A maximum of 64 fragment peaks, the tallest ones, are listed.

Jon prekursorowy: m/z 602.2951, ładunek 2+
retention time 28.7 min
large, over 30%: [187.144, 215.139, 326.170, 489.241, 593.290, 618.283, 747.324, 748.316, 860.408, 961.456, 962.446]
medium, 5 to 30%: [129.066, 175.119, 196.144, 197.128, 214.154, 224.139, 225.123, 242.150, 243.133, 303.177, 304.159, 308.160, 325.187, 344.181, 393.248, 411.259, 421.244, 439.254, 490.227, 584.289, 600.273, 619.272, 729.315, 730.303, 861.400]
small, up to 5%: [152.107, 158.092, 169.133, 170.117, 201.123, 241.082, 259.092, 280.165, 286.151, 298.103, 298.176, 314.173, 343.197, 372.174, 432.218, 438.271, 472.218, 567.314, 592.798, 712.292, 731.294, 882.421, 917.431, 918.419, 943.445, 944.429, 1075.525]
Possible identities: {"QITIEEGEQR with an M+1 precursor": "good"}
Intensity explained: 68%
Bonds covered: 8 of 9
Organism: Homo sapiens
Neutral mass: 1202.576 Da (M+1 peak)
Order not fixed by the main ion series: Q1-I2
Fragment matches: y6 (747.324), y8 (961.456), IT internal (215.139), y5 (618.283), b3-NH3 (326.170), IT-CO internal (187.144), y4 (489.241), y7 (860.408), precursor-NH3^2 (593.290), IT-H2O internal (197.128), a2 (214.154), y2 (303.177), IE internal (243.133), TIE internal (344.181), y1 (175.119), y6-H2O (729.315), y6-NH3 (730.303), b2-NH3 (225.123), b2-H2O (224.139), b4-NH3 (439.254), b3-H2O (325.187), b2 (242.150), y5-H2O (600.273), y2-NH3 (286.151), precursor-H2O^2 (592.798), y8-NH3 (944.429), EE internal (259.092), y4-NH3 (472.218), y8-H2O (943.445), y3 (432.218), b3 (343.197), EE-H2O internal (241.082), y1-NH3 (158.092), b8-H2O (882.421), IEE internal (372.174), b5-H2O (567.314), b4-H2O (438.271)

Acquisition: The specimen is from Homo sapiens. Cleaved with trypsin. Ion dissociation was performed by HCD.